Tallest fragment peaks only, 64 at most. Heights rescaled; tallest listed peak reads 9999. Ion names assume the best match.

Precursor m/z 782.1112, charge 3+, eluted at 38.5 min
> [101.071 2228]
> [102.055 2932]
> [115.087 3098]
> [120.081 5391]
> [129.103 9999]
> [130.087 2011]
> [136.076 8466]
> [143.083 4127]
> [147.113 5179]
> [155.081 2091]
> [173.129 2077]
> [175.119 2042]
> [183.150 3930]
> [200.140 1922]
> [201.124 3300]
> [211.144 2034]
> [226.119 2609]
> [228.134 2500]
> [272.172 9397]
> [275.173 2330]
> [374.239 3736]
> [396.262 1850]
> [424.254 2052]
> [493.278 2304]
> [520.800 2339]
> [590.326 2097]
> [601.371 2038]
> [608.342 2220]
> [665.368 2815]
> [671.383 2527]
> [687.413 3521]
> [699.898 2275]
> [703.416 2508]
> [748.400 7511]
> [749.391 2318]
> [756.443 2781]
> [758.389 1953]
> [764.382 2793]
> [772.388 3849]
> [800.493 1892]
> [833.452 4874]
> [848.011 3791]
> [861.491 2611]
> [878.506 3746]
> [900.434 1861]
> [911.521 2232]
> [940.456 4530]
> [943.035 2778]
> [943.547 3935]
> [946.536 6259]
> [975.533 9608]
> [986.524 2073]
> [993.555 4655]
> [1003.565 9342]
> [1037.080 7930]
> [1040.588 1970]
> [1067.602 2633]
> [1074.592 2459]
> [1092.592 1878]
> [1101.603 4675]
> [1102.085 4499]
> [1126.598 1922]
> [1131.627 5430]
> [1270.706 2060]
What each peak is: 147.11 y1, 275.17 y2, 374.24 y3, 601.37 y5, 748.40 y6, 861.49 y7, 975.53 y8, 1074.59 y9, 1131.63 y10, 671.38 y12++, 699.90 y13++, 756.44 y14++, 608.34 b7, 665.37 b8, 833.45 b10, 946.54 b11, 1003.57 b12, 1270.71 b15, 129.10 y1-H2O, 130.09 y1-NH3, 155.08 b2-H2O, 226.12 b3-H2O, 590.33 b7-H2O, 101.07 Q immonium
Proposed sequence: ATAGPPLGPAIGPLGVNIM[Oxidation]QVVQK
Est. probability: 0.99
Modified residues: oxidation on M19 | Chemical formula: C105H178N28O30S | Precursor error: +5.7 ppm | Explained intensity: 42% | Bonds covered: 14 of 23 | From protein: Large ribosomal subunit protein uL11 (rpl11, P62445) | Residues: 15-38 | Species: Methanococcus maripaludis | Observed mass: 2343.312 Da | Residues whose order the peaks leave open: A1-L7, P9-A10, P13-L14, Q20-V21

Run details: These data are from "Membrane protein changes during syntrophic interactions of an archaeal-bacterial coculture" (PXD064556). Species listed for the study: Nitratidesulfovibrio vulgaris str. Hildenborough and Methanococcus maripaludis S2. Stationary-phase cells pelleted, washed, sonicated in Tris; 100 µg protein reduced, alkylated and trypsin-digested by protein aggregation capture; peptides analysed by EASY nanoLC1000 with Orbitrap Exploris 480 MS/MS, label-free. Sample conditions: treatment: monoculture; material: whole cells; medium: CCMA medium, anaerobic, 37 °C; time: stationary phase. Digestion of the proteins employed trypsin. Acquisition details: instrument Orbitrap Exploris 480, fragmentation HCD.